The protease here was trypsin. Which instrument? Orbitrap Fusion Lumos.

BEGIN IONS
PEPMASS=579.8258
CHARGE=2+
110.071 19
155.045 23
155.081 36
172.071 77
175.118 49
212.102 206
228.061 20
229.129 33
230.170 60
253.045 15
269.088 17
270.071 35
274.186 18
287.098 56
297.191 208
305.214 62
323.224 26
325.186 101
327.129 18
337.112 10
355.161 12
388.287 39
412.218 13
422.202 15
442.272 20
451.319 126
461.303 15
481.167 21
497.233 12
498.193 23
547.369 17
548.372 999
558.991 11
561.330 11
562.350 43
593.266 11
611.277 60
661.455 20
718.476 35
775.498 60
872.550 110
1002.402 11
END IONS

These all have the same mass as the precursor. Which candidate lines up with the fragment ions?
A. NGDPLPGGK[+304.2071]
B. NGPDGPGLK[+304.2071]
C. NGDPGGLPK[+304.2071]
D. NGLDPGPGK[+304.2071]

Option C: NGDPGGLPK[+304.2071]. The b and y ion matches total 6 for A, 4 for B, 10 for C and 3 for D.

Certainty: very strong
Peak assignments: 451.32 -> y1 +K[+304.2071], 548.37 -> y2 +P, 661.46 -> y3 +L, 718.48 -> y4 +G, 775.50 -> y5 +G, 872.55 -> y6 +P, 172.07 -> b2 +NG, 287.10 -> b3 +D, 498.19 -> b6 +PGG, 611.28 -> b7 +L, 155.05 -> b2-NH3, 269.09 -> b3-H2O, 270.07 -> b3-NH3, 481.17 -> b6-NH3, 593.27 -> b7-H2O, 155.08 -> internal-PG, 212.10 -> internal-PGG, 325.19 -> internal-PGGL, 327.13 -> internal-GDPG, 305.21 -> cleaved tag